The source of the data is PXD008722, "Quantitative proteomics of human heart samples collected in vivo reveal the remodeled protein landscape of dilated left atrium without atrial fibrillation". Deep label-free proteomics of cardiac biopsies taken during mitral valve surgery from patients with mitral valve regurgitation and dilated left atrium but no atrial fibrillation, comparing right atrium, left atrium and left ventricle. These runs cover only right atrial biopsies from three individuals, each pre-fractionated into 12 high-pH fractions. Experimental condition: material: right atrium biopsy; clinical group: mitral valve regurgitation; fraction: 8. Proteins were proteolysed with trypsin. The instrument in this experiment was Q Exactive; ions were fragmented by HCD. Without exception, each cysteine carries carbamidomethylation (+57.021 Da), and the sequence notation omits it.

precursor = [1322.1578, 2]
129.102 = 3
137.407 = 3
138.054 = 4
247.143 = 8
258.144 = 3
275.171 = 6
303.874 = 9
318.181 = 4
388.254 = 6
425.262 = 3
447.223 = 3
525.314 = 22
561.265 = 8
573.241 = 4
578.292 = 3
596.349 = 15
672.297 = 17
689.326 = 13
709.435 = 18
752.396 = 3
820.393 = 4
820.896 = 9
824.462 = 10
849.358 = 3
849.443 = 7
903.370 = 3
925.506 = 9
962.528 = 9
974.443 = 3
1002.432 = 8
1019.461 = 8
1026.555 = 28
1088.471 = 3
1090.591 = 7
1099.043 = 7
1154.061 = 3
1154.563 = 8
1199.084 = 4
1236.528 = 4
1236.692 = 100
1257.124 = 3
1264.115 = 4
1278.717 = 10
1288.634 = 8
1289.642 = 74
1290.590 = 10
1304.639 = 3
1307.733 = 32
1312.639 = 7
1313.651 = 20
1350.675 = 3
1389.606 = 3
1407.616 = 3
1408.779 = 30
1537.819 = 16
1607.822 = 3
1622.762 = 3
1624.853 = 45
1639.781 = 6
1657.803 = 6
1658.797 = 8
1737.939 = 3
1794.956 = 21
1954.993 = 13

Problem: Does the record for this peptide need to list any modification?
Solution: No, none.

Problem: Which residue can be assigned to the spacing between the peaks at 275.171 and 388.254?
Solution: Gap 113.083: leucine or isoleucine (L/I), residue mass 113.084.

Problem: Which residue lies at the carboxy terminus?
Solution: K = lysine.

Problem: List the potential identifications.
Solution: {"VFAENQCGLSETAPITTDLAHIQK": "99%"}

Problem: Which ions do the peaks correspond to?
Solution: 129.102 is y1-H2O; 247.143 is b2; 258.144 is y2-NH3; 275.171 is y2; 318.181 is b3; 388.254 is y3; 447.223 is b4; 525.314 is y4; 561.265 is b5; 596.349 is y5; 672.297 is b6-NH3; 689.326 is b6; 709.435 is y6; 824.462 is y7; 849.358 is b7; 925.506 is y8; 1002.432 is b9-NH3; 1019.461 is b9; 1026.555 is y9; 1088.471 is b10-H2O; 1099.043 is y20^2; 1154.563 is y21-H2O^2; 1199.084 is y22^2; 1236.692 is y11; 1264.115 is y23-NH3^2; 1307.733 is y12; 1313.651 is precursor-NH3^2; 1389.606 is b13-H2O; 1407.616 is b13; 1408.779 is y13; 1537.819 is y14; 1607.822 is y15-NH3; 1624.853 is y15; 1737.939 is y16; 1794.956 is y17; 1954.993 is y18

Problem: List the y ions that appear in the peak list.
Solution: y2, y3, y4, y5, y6, y7, y8, y9, y11, y12, y13, y14, y15, y16, y17, y18, y20 and y22.

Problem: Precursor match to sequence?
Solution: The calculated value is m/z 1322.1578, and the resulting error is 0.0 ppm.

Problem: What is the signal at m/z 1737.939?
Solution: The peak at m/z 1737.939 comes from y16, that is, the last 16 residues (LSETAPITTDLAHIQK), charge 1+.

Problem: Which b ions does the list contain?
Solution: b2, b3, b4, b5, b6, b7, b9 and b13.